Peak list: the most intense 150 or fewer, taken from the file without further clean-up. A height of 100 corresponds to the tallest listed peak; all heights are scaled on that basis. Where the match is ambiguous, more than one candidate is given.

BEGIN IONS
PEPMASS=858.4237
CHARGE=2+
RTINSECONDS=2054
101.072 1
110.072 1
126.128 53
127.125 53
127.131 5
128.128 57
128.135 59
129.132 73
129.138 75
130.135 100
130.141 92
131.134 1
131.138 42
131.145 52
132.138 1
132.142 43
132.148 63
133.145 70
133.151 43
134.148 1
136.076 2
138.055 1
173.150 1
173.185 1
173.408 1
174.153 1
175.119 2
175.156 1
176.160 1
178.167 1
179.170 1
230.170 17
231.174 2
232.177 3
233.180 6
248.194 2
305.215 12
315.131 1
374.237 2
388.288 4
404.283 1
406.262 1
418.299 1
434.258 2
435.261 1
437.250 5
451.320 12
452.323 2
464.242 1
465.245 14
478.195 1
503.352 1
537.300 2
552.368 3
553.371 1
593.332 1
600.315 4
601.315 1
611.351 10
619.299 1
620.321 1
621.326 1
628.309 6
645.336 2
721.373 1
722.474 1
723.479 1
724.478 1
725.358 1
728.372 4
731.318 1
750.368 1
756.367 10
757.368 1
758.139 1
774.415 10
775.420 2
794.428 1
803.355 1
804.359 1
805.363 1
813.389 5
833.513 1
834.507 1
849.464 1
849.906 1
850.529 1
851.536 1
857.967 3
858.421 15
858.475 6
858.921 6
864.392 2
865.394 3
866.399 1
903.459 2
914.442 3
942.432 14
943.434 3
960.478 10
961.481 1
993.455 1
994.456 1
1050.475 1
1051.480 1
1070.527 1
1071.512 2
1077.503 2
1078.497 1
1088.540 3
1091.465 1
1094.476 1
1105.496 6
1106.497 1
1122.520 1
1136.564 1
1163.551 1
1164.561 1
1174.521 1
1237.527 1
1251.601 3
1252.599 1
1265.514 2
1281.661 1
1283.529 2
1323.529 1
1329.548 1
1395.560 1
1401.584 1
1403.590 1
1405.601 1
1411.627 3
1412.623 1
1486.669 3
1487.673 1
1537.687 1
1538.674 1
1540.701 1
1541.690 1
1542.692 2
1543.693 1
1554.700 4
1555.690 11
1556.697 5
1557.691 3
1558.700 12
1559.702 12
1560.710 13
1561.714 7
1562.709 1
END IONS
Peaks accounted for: 451.320: y1, 611.351: y2, 774.415: y3, 903.459: y4, 960.478: y5, 1088.540: y6, 1251.601: y7, 465.245: b1, 628.309: b2, 756.367: b3, 813.389: b4, 942.432: b5, 1105.496: b6, 1070.527: y6-H2O, 1071.512: y6-NH3, 437.250: a1, 600.315: a2, 728.372: a3, 914.442: a5, 1077.503: a6, 849.906: precursor-NH3^2+, 858.421: precursor^2+, 315.131: int QGE, 478.195: int YQGE, 101.072: Imm-Q, 136.076: Imm-Y, 305.215: whole tag, 126.128: tag reporter, 127.125: tag reporter, 127.131: tag reporter, 128.128: tag reporter, 128.135: tag reporter, 129.132: tag reporter, 129.138: tag reporter, 130.135: tag reporter, 130.141: tag reporter, 131.134: tag reporter, 131.138: tag reporter, 131.145: tag reporter, 132.138: tag reporter, 132.142: tag reporter, 132.148: tag reporter, 133.145: tag reporter, 133.151: tag reporter, 134.148: tag reporter, 452.323: y1 isotope, 601.315: a2 isotope, 757.368: b3 isotope, 775.420: y3 isotope, 858.921: precursor^2+ isotope, 943.434: b5 isotope, 961.481: y5 isotope, 1078.497: a6 isotope, 1106.497: b6 isotope, 1252.599: y7 isotope
Peptide candidates:
#1 (+304.21)-C(+57.02)YQGEYC(+57.02)K(+304.21) (confidence 99%)
Chemical formula: C62[13C]14H116N14[15N]4O22S2
Error: +1.4 ppm
Matched intensity: 84%
Bonds covered: 7 of 7
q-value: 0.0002
Source protein: Zinc finger CCCH domain-containing protein 8 (ZC3H8, Q8N5P1)
Location: 258-265
Neutral mass: 1714.833 Da

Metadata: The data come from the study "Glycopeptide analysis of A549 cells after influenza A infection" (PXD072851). Sample conditions: organism: Homo sapiens; influenza A virus; strain: A549; material: cells; fraction: F13. The enzyme used for digestion was trypsin. Fragmented using HCD.